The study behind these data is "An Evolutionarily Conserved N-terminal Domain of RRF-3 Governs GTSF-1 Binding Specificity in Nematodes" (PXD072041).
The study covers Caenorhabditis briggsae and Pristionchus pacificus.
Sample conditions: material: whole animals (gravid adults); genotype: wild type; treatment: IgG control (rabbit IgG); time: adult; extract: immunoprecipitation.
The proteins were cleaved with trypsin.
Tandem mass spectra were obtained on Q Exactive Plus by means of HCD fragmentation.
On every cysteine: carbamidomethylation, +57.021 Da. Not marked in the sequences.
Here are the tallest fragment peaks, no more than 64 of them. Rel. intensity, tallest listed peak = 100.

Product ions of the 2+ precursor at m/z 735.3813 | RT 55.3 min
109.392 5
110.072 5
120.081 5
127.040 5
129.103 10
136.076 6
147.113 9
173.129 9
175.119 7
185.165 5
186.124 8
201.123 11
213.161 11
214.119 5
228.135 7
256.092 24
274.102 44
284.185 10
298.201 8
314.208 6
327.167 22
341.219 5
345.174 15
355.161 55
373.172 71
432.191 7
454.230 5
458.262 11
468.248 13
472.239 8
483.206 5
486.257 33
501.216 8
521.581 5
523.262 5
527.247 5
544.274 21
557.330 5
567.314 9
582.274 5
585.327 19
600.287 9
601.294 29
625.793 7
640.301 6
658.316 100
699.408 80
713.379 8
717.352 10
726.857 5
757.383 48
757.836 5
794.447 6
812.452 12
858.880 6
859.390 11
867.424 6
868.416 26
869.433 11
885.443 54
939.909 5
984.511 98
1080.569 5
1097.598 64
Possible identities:
1. GDTVIVQVGGPGNEK [near certain, 99%]
Modifications: none
Chemical formula: C62H104N18O23
Share of listed intensity explained: 74%
Backbone bonds with an ion: 10 of 14
Organism: Pristionchus pacificus
Neutral mass: 1468.748 Da
Order not shown by the fragments: G1-T3, P11-G12, N13-E14
Interpreted peaks:
129.103	y1-H2O
147.113	y1
173.129	TV-CO internal
185.165	VI-CO internal
201.123	TV internal
213.161	VI internal
214.119	VGG internal
228.135	VQ internal
256.092	b3-H2O
274.102	b3
314.208	TVI internal
341.219	IVQ internal
355.161	b4-H2O
373.172	b4
458.262	a5
468.248	b5-H2O
486.257	b5
527.247	y5-NH3
544.274	y5
557.330	a6
567.314	b6-H2O
585.327	b6
601.294	y6
640.301	y7-H2O
658.316	y7
713.379	b7
757.383	y8
794.447	b8-H2O
812.452	b8
868.416	y9-NH3
885.443	y9
984.511	y10
1080.569	b12
1097.598	y11